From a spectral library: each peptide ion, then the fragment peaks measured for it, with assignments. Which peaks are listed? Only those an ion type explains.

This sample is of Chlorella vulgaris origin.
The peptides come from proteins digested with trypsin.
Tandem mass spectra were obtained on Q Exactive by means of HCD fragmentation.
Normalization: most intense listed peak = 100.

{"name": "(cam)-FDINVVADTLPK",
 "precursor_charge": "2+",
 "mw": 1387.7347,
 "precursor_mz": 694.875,
 "data": {"120.081": [7.9, "immonium F"], "129.102": [4.8, "y1-H2O"], "147.113": [4.7, "y1"], "177.102": [100.0, "a1"], "186.124": [3.3, "internal NV-CO"], "214.118": [4.1, "internal NV"], "226.155": [6.2, "y2-H2O"], "228.134": [5.0, "internal IN"], "244.165": [38.4, "y2"], "288.119": [2.8, "internal ADT"], "292.129": [21.0, "a2"], "313.187": [4.5, "internal NVV"], "320.124": [68.4, "b2"], "327.202": [3.2, "internal INV"], "357.249": [4.7, "y3"], "387.188": [3.5, "internal VADT"], "433.208": [8.6, "b3"], "442.228": [2.9, "internal DINV"], "458.297": [6.7, "y4"], "547.251": [9.3, "b4"], "573.323": [4.4, "y5"], "644.361": [9.9, "y6"], "646.318": [8.3, "b5"], "743.429": [16.0, "y7"], "842.498": [5.8, "y8"], "956.541": [13.4, "y9"], "1069.625": [8.5, "y10"], "1184.646": [3.8, "y11"]}}
Confidence: fairly high

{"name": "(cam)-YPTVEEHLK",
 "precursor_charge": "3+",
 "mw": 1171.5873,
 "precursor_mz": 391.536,
 "data": {"102.055": [4.6, "immonium E"], "110.071": [16.5, "immonium H"], "129.102": [10.9, "y1-H2O"], "130.086": [5.8, "y1-NH3"], "136.076": [27.6, "immonium Y"], "147.113": [8.3, "y1"], "171.113": [15.5, "internal PT-CO"], "173.128": [16.4, "internal TV-CO"], "181.097": [7.3, "internal PT-H2O"], "193.097": [100.0, "a1"], "199.108": [9.8, "internal PT"], "201.124": [5.2, "internal TV"], "223.155": [3.4, "internal HL-CO"], "251.150": [6.5, "internal HL"], "260.196": [6.6, "y2"], "267.108": [3.5, "internal EH"], "378.140": [4.0, "internal EEH-H2O"], "396.150": [6.2, "internal EEH"], "397.255": [7.0, "y3"], "476.758": [7.7, "y8²⁺"], "526.297": [5.0, "y4"], "637.328": [3.9, "y5-H2O"], "655.341": [12.0, "y5"], "754.408": [11.3, "y6"], "855.457": [13.3, "y7"]}}
Confidence: fairly high

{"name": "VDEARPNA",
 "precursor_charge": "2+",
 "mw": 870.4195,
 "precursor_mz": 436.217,
 "data": {"187.072": [10.0, "y2-NH3"], "187.108": [30.2, "a2"], "212.103": [5.3, "internal PN"], "215.103": [27.0, "b2"], "217.082": [5.5, "internal DE-CO"], "245.077": [8.8, "internal DE"], "301.151": [20.1, "y3"], "457.253": [10.3, "y4"], "472.216": [9.9, "internal DEAR"], "528.289": [40.0, "y5"], "639.319": [7.6, "y6-H2O"], "640.308": [6.1, "y6-NH3"], "657.331": [64.0, "y6"], "755.333": [6.6, "y7-NH3"], "772.359": [100.0, "y7"]}}
Confidence: high